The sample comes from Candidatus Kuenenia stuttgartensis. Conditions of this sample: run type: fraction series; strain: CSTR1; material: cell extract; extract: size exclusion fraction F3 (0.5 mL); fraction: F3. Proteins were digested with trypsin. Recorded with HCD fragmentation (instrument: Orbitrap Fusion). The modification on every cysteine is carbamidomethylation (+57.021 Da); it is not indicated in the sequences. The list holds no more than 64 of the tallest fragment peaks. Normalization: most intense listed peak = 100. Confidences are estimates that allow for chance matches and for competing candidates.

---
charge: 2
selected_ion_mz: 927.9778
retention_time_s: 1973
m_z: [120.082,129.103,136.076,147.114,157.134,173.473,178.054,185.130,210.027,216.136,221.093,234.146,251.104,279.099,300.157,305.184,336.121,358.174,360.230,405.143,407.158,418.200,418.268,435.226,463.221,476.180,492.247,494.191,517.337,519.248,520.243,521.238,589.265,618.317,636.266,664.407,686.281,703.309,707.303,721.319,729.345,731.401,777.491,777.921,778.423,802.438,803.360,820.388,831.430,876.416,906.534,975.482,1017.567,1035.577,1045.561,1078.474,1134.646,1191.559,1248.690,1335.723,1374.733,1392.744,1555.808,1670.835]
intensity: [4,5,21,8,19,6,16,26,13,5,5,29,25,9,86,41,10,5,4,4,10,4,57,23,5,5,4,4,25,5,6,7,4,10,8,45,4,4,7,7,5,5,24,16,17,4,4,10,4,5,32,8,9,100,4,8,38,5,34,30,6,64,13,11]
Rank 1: IADYGSNVEEIFVLASK, 99%
Monoisotopic mass: 1853.9411 Da | Error: -0.0 ppm | Matched intensity: 85% | Bond coverage: 15 of 16 | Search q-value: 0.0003 | From protein: Glutamate synthase (NADPH) large chain (KsCSTR_24380, Q1Q3W5) | Position in protein: 429-445 | Precursor neutral mass: 1853.941 Da | Peptide ends: one end was not made by the enzyme | Stretches of unproven order: I1-A2
Labelled peaks: imm. F = 120.082, y1-18 = 129.103, imm. Y = 136.076, y1 = 147.114, a2 = 157.134, b2 = 185.130, y2-18 = 216.136, internal YG = 221.093, y2 = 234.146, internal DY-28 = 251.104, internal DY = 279.099, b3 = 300.157, y3 = 305.184, internal DYG = 336.121, internal GSNV = 358.174, internal IFV = 360.230, internal ADYG = 407.158, y4 = 418.268, a4 = 435.226, b4 = 463.221, a5 = 492.247, y5 = 517.337, internal EEIF = 519.248, b5 = 520.243, b6-18 = 589.265, y6 = 664.407, b7-18 = 703.309, b7 = 721.319, y7 = 777.491, b8-17 = 803.360, b8 = 820.388, y8 = 906.534, y9-18 = 1017.567, y9 = 1035.577, b10 = 1078.474, y10 = 1134.646, b11 = 1191.559, y11 = 1248.690, y12 = 1335.723, y13-18 = 1374.733, y13 = 1392.744, y14 = 1555.808, y15 = 1670.835